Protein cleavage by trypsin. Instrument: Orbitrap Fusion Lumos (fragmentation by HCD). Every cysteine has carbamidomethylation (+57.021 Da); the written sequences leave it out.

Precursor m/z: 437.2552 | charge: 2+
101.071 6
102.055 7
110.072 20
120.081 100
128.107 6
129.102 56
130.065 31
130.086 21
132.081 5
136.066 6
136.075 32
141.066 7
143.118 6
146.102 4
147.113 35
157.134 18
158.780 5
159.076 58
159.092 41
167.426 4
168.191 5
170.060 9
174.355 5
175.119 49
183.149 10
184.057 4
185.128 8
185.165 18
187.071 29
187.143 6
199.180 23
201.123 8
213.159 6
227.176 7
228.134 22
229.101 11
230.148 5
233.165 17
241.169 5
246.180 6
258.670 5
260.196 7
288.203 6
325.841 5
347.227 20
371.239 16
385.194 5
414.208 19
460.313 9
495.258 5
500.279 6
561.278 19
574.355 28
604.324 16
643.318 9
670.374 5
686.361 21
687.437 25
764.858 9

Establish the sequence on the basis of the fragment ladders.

In neutral form, the 2+ precursor at m/z 437.2552 has a mass of 872.496 Da.

y ladder as read from the C-terminus, with water plus a proton (19.018) as the base:
y1 147.113: +128.095 = K
y2 260.196: +113.083 = L/I
y3 347.227: +87.031 = S
y4 460.313: +113.086 = L/I
y5 574.355: +114.042 = N
y6 687.437: +113.082 = L/I
Whole peptide (MH+) minus the last y ion: 186.07 = maybe W, or A + D, or E + G; order not shown

Together the steps give (186.07 Da)LNLSLK, with each open stretch written as its mass. I and L are not distinguished.

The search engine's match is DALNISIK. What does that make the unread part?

DA accounts for the 186.07 gap (calc. 186.064).
Calculated mass 872.497 Da; observed 872.496 Da.

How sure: 99%
Marked peaks:
147.113 y1
260.196 y2
347.227 y3
460.313 y4
574.355 y5
687.437 y6
187.071 b2
129.102 y1-H2O
130.086 y1-NH3
159.076 a2